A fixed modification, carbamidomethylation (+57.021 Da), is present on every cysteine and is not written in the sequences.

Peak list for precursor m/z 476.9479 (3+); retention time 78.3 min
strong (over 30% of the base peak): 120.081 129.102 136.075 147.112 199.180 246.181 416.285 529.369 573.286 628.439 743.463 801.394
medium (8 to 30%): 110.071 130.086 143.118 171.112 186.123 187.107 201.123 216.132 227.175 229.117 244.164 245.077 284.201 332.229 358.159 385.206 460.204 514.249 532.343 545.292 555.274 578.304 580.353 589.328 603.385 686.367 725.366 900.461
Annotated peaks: y1 at 147.112 | y2 at 246.181 | y4 at 416.285 | y5 at 529.369 | y6 at 628.439 | y7 at 743.463 | b2 at 216.132 | b4 at 460.204 | b5 at 573.286 | b6 at 686.367 | b7 at 801.394 | b8 at 900.461 | y1-H2O at 129.102 | y1-NH3 at 130.086 | b5-H2O at 555.274 | a5 at 545.292 | int LG-CO at 143.118 | int LG at 171.112 | int LI-CO at 199.180 | int ID-CO at 201.123 | int LI at 227.175 | int ID at 229.117 | int DE at 245.077 | int DEL at 358.159 | int DVLG at 385.206
Suggested sequence: SKDELIDVLGIVK, probability 0.99
Chemical formula: C64H113N15O21
Monoisotopic mass: 1427.8235 Da
Precursor mass error: -1.2 ppm
Matched intensity: 73%
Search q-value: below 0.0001
Species: Nasonia vitripennis
Neutral mass: 1427.822 Da

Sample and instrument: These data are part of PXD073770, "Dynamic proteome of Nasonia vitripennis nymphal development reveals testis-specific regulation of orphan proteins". Sample origin: Nasonia vitripennis. Enzyme used for proteolysis: trypsin. Instrument | Q Exactive HF.